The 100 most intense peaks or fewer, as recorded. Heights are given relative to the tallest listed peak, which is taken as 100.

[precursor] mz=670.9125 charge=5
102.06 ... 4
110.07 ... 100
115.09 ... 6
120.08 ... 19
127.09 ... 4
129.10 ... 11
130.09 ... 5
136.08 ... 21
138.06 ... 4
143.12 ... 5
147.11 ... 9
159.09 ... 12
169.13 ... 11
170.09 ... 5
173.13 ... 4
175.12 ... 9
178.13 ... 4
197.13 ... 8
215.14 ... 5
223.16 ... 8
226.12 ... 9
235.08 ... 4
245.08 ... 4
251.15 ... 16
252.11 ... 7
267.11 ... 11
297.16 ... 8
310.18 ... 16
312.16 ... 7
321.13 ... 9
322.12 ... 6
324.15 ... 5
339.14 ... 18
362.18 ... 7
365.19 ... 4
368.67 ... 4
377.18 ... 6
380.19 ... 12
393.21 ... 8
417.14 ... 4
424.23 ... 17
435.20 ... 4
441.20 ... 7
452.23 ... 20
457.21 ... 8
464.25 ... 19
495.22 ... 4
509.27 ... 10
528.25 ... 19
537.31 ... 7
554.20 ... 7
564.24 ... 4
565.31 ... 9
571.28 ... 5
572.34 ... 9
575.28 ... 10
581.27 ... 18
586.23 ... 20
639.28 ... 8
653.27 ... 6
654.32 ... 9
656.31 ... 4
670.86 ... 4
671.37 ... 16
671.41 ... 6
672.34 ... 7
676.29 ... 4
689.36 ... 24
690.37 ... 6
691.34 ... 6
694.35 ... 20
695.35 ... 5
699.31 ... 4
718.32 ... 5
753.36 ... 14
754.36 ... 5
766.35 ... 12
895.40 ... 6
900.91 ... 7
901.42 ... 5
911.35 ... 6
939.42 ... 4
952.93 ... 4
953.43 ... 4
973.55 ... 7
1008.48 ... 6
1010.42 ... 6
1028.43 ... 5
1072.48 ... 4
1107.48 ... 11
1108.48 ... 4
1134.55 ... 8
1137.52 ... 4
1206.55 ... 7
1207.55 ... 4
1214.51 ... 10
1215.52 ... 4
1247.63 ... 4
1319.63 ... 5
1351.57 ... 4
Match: LSNHLEPVDELHWDDVIHEGFDPQAM(ox)YK
Chance of being right: 99%
Modified residues: oxidation on M26
Elemental formula: C150H216N38O48S
Theoretical neutral mass: 3349.5350 Da
Mass error: -2.6 ppm
Intensity explained: 59%
Cleavages seen: 13 of 27
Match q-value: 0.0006
Species: Scylla paramamosain
Fragment ions: 102.06 -> imm(E), 110.07 -> imm(H), 120.08 -> imm(F), 129.10 -> y1-H2O, 130.09 -> y1-NH3, 136.08 -> imm(Y), 147.11 -> y1, 159.09 -> imm(W), 173.13 -> a2, 297.16 -> b3-H2O, 310.18 -> y2, 312.16 -> internal PVD, 321.13 -> internal SNH-H2O, 339.14 -> internal SNH, 362.18 -> internal HLE-H2O, 365.19 -> internal NHL, 368.67 -> y6-NH3^2, 377.18 -> y6^2, 380.19 -> internal HLE, 393.21 -> y3-CH4SO, 417.14 -> internal WDD, 424.23 -> a4, 435.20 -> b4-NH3, 441.20 -> internal EPVD, 452.23 -> b4, 457.21 -> y3, 464.25 -> y4-CH4SO, 495.22 -> internal DELH, 528.25 -> y4, 537.31 -> a5, 554.20 -> internal HWDD, 565.31 -> b5, 639.28 -> y5-NH3, 656.31 -> y5, 689.36 -> y6-CH4SO, 690.37 -> y6-CH4SO M+1, 691.34 -> internal PVDELH, 694.35 -> b6, 695.35 -> b6 M+1, 753.36 -> y6, 754.36 -> y6 M+1, 900.91 -> b15^2, 901.42 -> b15^2 M+1, 1008.48 -> y9-CH4SO, 1072.48 -> y9, 1134.55 -> b10, 1137.52 -> y10-CH4SO, 1247.63 -> b11

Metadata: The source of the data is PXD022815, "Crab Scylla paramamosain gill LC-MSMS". Material from Scylla paramamosain was analysed. Digested with trypsin. Acquired on Orbitrap Fusion Lumos with HCD.